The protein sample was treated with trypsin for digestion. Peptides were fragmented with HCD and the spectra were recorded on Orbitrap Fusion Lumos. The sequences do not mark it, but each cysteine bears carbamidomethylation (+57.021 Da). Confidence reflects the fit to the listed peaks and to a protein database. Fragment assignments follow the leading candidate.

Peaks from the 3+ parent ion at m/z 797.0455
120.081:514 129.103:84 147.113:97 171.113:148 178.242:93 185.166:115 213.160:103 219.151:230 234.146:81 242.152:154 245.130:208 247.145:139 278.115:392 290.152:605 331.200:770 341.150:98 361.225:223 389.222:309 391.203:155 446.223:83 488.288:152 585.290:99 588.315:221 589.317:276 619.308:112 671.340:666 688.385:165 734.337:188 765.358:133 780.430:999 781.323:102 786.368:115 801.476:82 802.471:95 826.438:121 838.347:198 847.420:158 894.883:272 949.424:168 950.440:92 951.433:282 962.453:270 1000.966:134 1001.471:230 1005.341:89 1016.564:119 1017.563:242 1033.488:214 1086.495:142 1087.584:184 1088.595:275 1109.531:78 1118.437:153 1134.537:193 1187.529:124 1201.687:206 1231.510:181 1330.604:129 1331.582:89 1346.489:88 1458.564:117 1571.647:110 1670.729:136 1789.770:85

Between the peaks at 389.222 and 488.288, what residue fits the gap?
The difference is 99.066, which corresponds to valine (V), residue mass 99.068.

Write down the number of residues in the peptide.
Residues: 21.

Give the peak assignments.
mz,ion
120.081,imm. F
129.103,y1-H2O+
147.113,y1+
234.146,y2+
290.152,b3+
331.200,y3+
341.150,internal-DPQ
361.225,a4+
389.222,b4+
446.223,y4+
488.288,b5+
671.340,y6+
786.368,y7+
838.347,y14++
894.883,y15++
949.424,y8+
951.433,y16++
1000.966,y17++
1001.471,y17++ isotope
1086.495,y9+
1187.529,y10+

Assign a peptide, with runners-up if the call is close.
- AAFVVILDDEETHYDPQDPSK: firm, 99%

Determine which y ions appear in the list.
y1, y2, y3, y4, y6, y7, y8, y9, y10, y14, y15, y16 and y17.

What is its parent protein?
carnitine O-palmitoyltransferase (cpt-1, Q9U2F2), residues 416 to 436.

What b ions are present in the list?
b3, b4 and b5.